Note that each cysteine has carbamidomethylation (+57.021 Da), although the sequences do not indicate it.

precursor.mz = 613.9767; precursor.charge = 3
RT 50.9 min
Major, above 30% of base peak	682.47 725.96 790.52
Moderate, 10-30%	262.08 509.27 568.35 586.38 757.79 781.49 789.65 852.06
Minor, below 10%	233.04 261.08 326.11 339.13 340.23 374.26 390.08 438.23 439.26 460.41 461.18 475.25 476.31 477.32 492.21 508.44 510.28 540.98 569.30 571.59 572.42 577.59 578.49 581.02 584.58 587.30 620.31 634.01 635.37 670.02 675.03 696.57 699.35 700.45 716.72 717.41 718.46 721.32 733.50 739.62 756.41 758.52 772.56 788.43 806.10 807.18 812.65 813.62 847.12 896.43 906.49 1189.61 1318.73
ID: M[+15.9949]LESPSVAIYIKDDSR
Confidence in the match: 0.99
Mass error: -0.1 ppm; Intensity explained: 51%; Bonds covered: 11 of 15; Measured neutral mass: 1838.908 Da
Annotated peaks:
| m/z | ion |
|---|---|
| 790.52 | y14^2 |
| 725.96 | y13^2 |
| 682.47 | y12^2 |
| 789.65 | b14^2 |
| 262.08 | y2 |
| 847.12 | y15^2 |
| 233.04 | a2 |
| 540.98 | y9^2 |
| 390.08 | b3 |
| 896.43 | y7 |
| 261.08 | b2 |
| 620.31 | y5 |
| 634.01 | y11^2 |
| 733.50 | y6 |
| 675.03 | b12^2 |
| 492.21 | y4 |

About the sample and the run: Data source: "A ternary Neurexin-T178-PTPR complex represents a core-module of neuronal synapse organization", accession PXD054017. The study covers Mus musculus and Rattus norvegicus. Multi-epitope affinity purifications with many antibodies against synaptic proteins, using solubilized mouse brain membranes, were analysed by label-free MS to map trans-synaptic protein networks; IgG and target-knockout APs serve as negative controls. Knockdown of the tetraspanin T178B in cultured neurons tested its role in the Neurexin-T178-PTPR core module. Peptides were generated by digestion with trypsin. Ions fragmented via CID. Fragment m/z values are accurate only to about 0.5.